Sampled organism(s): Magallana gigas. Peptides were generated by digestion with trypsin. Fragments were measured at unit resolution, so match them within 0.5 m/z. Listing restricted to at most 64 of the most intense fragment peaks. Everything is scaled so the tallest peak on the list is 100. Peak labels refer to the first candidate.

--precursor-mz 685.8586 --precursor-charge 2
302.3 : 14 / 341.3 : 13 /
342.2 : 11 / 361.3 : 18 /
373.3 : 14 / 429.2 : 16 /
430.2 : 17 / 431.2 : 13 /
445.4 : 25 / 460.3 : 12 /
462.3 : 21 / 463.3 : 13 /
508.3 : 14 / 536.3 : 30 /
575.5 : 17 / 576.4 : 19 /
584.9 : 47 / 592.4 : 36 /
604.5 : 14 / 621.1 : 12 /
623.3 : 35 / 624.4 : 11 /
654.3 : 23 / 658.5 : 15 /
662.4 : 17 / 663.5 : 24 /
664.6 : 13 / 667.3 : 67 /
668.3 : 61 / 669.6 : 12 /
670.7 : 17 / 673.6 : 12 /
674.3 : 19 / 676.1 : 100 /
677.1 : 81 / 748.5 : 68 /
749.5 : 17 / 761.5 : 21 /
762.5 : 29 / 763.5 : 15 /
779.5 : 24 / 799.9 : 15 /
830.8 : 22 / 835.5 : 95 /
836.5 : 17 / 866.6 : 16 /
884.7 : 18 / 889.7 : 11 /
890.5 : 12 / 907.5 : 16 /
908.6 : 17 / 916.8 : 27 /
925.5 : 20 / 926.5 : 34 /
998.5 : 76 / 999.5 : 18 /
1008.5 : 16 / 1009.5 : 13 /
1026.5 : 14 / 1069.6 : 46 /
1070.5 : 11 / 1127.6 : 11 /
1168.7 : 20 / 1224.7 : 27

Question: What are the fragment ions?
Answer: y8 (835.5), y9 (998.5), y7 (748.5), y11++ (584.9), y10 (1069.6), y5 (592.4), b6 (623.3), b9 (926.5), b5 (536.3), b12 (1224.7), y4 (445.4), b8 (779.5), b8-H2O (761.5), y11 (1168.7), y9 M+1 (999.5), y8 M+1 (836.5), b7-H2O (662.4), y7 M+1 (749.5), b4 (373.3), a5 (508.3), b3 (302.3), b6 M+1 (624.4), y10 M+1 (1070.5)

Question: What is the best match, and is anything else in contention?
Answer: {"AMVAYSGVFNALK": "99%"}

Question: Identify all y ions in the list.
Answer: y4, y5, y7, y8, y9, y10 and y11.